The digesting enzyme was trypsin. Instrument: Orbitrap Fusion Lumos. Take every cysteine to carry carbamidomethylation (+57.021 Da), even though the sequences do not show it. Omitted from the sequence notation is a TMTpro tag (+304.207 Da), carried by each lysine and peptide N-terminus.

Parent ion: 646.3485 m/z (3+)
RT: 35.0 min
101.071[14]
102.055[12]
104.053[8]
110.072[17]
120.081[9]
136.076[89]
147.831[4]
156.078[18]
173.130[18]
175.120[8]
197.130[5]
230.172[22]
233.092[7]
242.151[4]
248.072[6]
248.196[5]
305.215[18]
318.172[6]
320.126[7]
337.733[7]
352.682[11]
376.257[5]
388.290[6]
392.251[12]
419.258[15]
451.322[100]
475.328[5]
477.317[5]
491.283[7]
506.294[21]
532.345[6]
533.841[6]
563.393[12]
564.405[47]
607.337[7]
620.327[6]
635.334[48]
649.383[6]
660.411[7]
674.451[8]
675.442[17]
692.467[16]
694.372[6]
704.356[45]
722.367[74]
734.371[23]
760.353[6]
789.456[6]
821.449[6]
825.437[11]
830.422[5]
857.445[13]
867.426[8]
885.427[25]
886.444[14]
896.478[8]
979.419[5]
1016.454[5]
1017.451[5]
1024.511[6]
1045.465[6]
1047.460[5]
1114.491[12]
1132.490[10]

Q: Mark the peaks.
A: 101.071 immonium Q | 102.055 immonium E | 136.076 immonium Y | 242.151 internal LQ | 248.072 internal CS | 305.215 whole tag | 392.251 b1 | 451.322 y1 | 506.294 b2 | 564.405 y2 | 607.337 a3 | 635.334 b3 | 674.451 y3-H2O | 675.442 y3-NH3 | 692.467 y3 | 694.372 a4 | 704.356 b4-H2O | 722.367 b4 | 867.426 b5-H2O | 885.427 b5 | 1045.465 b6 | 1114.491 b7-H2O | 1132.490 b7

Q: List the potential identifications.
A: SNESYCSLQIK (0.99)

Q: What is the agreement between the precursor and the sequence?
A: The m/z should be 646.3480 in theory, so the error is +0.8 ppm.